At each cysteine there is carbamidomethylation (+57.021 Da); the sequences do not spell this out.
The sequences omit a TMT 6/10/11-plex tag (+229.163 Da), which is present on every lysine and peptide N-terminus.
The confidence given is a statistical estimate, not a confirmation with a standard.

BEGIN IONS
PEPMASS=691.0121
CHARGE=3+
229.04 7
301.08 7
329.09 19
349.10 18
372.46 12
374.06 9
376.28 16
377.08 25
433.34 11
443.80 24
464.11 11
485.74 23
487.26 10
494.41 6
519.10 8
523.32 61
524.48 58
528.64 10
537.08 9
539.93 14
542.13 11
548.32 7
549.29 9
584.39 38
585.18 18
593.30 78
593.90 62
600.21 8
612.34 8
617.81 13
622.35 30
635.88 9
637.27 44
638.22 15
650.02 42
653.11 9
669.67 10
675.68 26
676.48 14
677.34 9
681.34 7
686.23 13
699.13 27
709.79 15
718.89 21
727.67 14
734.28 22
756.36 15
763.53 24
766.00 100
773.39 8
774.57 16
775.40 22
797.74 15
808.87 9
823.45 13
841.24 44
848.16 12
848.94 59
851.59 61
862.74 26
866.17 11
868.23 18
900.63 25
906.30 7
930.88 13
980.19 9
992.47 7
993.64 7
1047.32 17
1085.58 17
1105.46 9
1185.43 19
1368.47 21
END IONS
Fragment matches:
376.28 → y1 +K
523.32 → y2 +F
686.23 → y3 +Y
773.39 → y4 +S
443.80 → y5²⁺ +L
766.00 → y11²⁺
374.06 → b2 +SG
612.34 → b4 +S(ph)A
699.13 → b5 +S
537.08 → b8²⁺ +PM(ox)E
1185.43 → b9 +L
593.30 → b9²⁺
650.02 → b10²⁺ +L
756.36 → y4-NH3
681.34 → b5-H2O
301.08 → b5-H3PO4²⁺
584.39 → b9-H2O²⁺
Proposed sequence: SGS(ph)ASPM(ox)ELLSYFK (0.65); S(ph)GSASPM(ox)ELLSYFK (0.20); SGSAS(ph)PM(ox)ELLSYFK (0.15)
Protein: Myeloperoxidase (MPO, P05164) | Measured neutral mass: 2070.014 Da

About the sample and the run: Species sampled: Homo sapiens. These spectra were measured on Orbitrap Fusion. Fragment masses are of low resolution, good to about 0.5 m/z.